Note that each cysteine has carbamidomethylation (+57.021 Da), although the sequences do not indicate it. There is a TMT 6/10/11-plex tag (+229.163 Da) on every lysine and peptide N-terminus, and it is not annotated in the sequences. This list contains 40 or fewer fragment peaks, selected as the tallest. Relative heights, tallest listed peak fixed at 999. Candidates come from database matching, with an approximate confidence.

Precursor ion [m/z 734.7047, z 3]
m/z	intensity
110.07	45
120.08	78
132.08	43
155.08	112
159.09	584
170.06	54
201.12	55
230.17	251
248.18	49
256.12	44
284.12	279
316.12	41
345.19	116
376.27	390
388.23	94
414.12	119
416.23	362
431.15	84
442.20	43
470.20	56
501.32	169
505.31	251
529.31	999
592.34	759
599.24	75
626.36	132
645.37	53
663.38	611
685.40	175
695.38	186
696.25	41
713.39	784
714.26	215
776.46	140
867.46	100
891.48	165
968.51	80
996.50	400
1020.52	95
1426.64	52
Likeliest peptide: DALPSPGEWEDLASEK
Confidence in the match: 99%
Elemental formula: C92[13C]8H154N20[15N]2O33; Cleavages seen: 14 of 15; Measured neutral mass: 2201.092 Da
Ions assigned:
| m/z | ion |
|---|---|
| 529.31 | b3 |
| 713.39 | b5 |
| 592.34 | y3 |
| 663.38 | y4 |
| 159.09 | imm(W) |
| 996.50 | b8 |
| 376.27 | y1 |
| 416.23 | b2 |
| 284.12 | internal-PGE |
| 505.31 | y2 |
| 230.17 | intact tag |
| 714.26 | internal-PGEWED |
| 695.38 | b5-H2O |
| 685.40 | a5 |
| 501.32 | a3 |
| 891.48 | y6 |
| 776.46 | y5 |
| 626.36 | b4 |
| 345.19 | b1 |
| 155.08 | internal-PG |
| 867.46 | b7 |
| 1020.52 | y7 |
| 388.23 | a2 |
| 431.15 | internal-WED |
| 968.51 | a8 |
| 599.24 | internal-PGEWE |
| 470.20 | internal-PGEW |
| 645.37 | y4-H2O |
| 1426.64 | b11 |
| 316.12 | internal-EW |

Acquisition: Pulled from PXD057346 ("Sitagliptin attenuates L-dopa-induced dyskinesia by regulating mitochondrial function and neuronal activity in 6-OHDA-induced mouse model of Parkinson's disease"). The sample is from Mus musculus. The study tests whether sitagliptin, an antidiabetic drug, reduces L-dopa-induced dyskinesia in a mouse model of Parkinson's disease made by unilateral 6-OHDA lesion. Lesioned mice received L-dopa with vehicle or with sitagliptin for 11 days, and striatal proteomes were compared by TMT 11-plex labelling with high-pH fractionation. Recorded for this sample: run type: fraction series; material: striatum; mixed conditions: vehicle + L-dopa and sitagliptin + L-dopa; fraction: fraction 07. The peptides come from proteins digested with trypsin. Spectra were acquired by HCD fragmentation; the instrument was Orbitrap Exploris 240.